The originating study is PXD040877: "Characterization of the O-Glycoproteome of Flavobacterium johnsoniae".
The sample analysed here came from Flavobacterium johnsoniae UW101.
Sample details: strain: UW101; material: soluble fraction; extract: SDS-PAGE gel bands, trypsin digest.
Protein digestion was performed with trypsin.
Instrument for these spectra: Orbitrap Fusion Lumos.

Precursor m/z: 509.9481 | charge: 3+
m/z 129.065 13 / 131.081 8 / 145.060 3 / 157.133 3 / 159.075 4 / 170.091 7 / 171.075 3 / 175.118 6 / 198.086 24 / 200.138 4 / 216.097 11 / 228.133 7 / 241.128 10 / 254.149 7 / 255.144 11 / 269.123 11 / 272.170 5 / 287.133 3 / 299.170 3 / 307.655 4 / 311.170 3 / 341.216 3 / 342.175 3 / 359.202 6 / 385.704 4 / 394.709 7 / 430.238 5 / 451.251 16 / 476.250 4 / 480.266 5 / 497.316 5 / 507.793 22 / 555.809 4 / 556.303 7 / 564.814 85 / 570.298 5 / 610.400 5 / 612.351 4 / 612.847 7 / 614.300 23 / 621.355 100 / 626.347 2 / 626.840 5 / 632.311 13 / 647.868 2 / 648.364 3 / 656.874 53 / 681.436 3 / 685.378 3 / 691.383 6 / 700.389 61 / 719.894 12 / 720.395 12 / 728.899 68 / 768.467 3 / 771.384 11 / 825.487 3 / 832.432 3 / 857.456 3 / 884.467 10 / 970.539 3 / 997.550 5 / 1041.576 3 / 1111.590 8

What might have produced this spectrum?
AGSALNLLRW(ox)ASPR
Match probability: 0.90

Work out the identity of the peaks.
- 621.355: y(10)++
- 564.814: y(9)++
- 728.899: y(13)++
- 700.389: y(12)++
- 656.874: y(11)++
- 198.086: b(3)-H2O
- 614.300: y(5)-H2O
- 507.793: y(8)++
- 451.251: y(7)++
- 129.065: b(2)
- 632.311: y(5)
- 720.395: y(13)-H2O++ isotope
- 719.894: y(13)-H2O++
- 771.384: y(6)-NH3
- 269.123: b(4)-H2O
- 216.097: b(3)
- 255.144: y(2)-NH3
- 884.467: y(7)-NH3
- 131.081: SA-CO internal
- 1111.590: y(9)-NH3
- 228.133: LN internal
- 556.303: y(9)-NH3++
- 394.709: y(6)++
- 612.847: y(10)-NH3++
- 175.118: y(1)
- 359.202: y(3)
- 691.383: y(12)-H2O++
- 272.170: y(2)
- 430.238: y(4)
- 997.550: y(8)-NH3
- 497.316: NLLR internal
- 385.704: y(6)-H2O++
- 159.075: SA internal
- 555.809: y(9)-H2O++
- 200.138: LN-CO internal
- 612.351: y(10)-H2O++
- 307.655: y(5)-H2O++
- 287.133: b(4)
- 299.170: ALN internal
- 341.216: LNL internal
- 342.175: y(3)-NH3
- 145.060: GS internal
- 648.364: y(11)-NH3++
- 647.868: y(11)-H2O++